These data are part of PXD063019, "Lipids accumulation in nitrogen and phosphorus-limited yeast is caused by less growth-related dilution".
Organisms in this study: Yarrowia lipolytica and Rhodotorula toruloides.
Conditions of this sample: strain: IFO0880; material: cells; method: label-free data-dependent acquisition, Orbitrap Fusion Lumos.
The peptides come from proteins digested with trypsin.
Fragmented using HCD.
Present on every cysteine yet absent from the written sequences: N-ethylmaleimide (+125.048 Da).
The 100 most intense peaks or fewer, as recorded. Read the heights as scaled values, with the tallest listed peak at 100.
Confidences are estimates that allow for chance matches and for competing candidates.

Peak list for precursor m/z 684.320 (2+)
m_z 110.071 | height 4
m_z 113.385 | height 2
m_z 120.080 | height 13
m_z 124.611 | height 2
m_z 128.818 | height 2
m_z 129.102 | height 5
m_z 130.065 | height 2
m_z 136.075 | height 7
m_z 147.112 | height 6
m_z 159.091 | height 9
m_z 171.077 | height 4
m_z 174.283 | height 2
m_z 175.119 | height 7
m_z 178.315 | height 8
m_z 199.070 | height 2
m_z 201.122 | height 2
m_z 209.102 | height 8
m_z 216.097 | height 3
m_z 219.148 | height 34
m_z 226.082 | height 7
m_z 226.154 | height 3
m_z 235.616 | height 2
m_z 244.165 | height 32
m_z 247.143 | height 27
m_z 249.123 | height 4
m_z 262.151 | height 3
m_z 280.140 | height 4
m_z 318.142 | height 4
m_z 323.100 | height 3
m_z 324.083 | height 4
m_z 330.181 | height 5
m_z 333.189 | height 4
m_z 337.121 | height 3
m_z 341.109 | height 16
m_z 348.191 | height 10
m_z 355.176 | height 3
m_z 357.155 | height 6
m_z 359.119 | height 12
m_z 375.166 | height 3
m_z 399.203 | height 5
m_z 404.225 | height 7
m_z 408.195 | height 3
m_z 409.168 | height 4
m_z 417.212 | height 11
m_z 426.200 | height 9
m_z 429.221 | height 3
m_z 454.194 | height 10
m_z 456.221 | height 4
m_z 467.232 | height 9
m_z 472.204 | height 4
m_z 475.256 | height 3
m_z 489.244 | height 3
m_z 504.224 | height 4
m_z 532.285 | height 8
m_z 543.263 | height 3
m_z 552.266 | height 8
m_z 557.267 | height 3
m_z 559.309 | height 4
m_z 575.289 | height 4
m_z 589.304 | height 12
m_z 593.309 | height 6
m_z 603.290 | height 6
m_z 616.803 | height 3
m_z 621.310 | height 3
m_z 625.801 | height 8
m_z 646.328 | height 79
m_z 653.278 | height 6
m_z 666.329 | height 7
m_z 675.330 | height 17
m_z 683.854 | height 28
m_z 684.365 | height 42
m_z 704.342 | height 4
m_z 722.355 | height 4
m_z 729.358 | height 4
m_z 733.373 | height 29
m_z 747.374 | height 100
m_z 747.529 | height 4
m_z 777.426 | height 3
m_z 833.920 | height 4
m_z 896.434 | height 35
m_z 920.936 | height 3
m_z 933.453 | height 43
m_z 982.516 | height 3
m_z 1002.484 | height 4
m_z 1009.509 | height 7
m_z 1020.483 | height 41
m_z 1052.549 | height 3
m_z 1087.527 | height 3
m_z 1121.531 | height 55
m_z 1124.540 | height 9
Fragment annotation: [(147.112, "y(1)"), (244.165, "y(2)"), (559.309, "y(5)"), (646.328, "y(6)"), (733.373, "y(7)"), (896.434, "y(8)"), (1009.509, "y(9)"), (1124.540, "y(10)"), (359.119, "b(3)"), (472.204, "b(4)"), (129.102, "y(1)-18"), (226.154, "y(2)-18"), (226.082, "b(2)-18"), (341.109, "b(3)-18"), (454.194, "b(4)-18"), (216.097, "a(2)"), (136.075, "immonium Y")]
Interpretation: ENDLYSSSLDPK
Match confidence: 0.99
Modified residues: none
Formula: C58H90N14O24
Explained intensity: 28%
Cleavages seen: 8 of 11
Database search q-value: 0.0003
Neutral mass: 1366.625 Da